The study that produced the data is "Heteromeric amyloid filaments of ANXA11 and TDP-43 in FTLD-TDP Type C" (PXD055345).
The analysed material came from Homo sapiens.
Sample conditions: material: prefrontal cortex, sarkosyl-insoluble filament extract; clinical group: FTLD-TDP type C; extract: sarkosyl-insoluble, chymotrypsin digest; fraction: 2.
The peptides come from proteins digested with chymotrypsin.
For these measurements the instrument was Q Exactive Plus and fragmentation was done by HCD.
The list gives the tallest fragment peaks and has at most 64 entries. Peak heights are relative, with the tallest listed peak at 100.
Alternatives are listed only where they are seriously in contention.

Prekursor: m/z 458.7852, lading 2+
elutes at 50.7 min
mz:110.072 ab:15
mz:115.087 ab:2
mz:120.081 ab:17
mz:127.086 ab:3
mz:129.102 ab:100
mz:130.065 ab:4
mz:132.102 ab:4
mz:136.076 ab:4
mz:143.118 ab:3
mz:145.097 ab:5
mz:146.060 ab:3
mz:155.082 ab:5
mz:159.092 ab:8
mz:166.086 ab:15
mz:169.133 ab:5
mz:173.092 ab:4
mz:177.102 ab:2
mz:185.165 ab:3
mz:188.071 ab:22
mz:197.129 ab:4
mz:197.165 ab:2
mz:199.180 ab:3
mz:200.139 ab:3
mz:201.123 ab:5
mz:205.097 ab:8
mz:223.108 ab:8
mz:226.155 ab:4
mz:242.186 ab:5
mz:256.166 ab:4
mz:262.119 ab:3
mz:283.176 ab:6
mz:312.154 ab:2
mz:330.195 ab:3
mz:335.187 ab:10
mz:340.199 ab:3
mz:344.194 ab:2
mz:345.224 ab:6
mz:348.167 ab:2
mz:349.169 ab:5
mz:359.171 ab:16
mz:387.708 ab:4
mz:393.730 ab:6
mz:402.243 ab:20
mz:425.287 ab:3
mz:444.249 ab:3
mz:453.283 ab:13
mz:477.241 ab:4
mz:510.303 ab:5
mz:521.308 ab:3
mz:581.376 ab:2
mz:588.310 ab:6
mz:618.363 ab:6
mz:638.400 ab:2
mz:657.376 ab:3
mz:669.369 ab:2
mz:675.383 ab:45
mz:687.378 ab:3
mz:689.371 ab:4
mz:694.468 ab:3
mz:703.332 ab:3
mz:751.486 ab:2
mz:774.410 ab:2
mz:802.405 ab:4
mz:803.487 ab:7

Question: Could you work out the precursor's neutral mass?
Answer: Taking the proton mass 1.00728 off the m/z and then multiplying by 2 gives 915.556 Da.

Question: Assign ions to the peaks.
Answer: y1 at 166.086; y2 at 223.108; y5 at 521.308; y6 at 618.363; y7 at 675.383; y8++ at 402.243; b2 at 242.186; b6 at 581.376; b7 at 694.468; b8 at 751.486; y2-H2O at 205.097; y8-NH3++ at 393.730; int. KGP at 283.176; int. GPKG at 340.199; int. PKGLG at 453.283; immonium F at 120.081

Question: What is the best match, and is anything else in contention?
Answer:
- IKGPKGLGF [98%]

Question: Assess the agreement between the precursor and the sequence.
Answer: With a calculated m/z of 458.7844, the error comes to +1.8 ppm.